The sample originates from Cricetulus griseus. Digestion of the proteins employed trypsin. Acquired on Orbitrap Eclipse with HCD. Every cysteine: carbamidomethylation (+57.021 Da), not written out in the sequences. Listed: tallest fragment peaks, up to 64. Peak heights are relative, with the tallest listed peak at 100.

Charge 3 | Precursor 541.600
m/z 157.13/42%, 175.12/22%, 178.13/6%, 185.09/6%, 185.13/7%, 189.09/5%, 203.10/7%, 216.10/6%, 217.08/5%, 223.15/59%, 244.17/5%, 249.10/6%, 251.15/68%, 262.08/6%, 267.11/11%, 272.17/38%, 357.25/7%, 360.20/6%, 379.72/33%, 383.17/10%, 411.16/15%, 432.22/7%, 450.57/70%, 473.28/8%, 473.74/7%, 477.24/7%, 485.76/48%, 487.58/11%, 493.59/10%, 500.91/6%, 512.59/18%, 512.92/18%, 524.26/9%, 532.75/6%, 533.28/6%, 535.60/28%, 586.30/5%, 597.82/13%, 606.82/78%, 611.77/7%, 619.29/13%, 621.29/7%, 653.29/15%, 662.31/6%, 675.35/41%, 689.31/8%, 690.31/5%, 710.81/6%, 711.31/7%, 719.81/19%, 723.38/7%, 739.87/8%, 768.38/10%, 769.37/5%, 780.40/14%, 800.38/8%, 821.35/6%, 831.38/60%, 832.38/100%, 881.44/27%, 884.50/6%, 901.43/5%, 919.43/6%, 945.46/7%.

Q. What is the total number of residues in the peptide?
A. Its length is 14 residues.

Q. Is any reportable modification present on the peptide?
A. No reportable modification.

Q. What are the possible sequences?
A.
* SGEHEIPDREGLQR, almost certain

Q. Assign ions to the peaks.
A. 175.12 y1; 473.28 y4; 379.72 y6^2; 485.76 y8^2; 606.82 y10^2; 675.35 y11^2; 450.57 y11^3; 739.87 y12^2; 493.59 y12^3; 768.38 y13^2; 512.59 y13^3; 411.16 b4; 653.29 b6; 477.24 y8-NH3^2; 597.82 y10-H2O^2; 383.17 a4; 535.60 precursor-H2O^3; 512.92 y13^3 13C
Further peaks fit a co-eluting peptide: TTTGSYIANR/2 at m/z 542.27, with 203.10 b2; 360.20 y3; 723.38 y6; 780.40 y7; 881.44 y8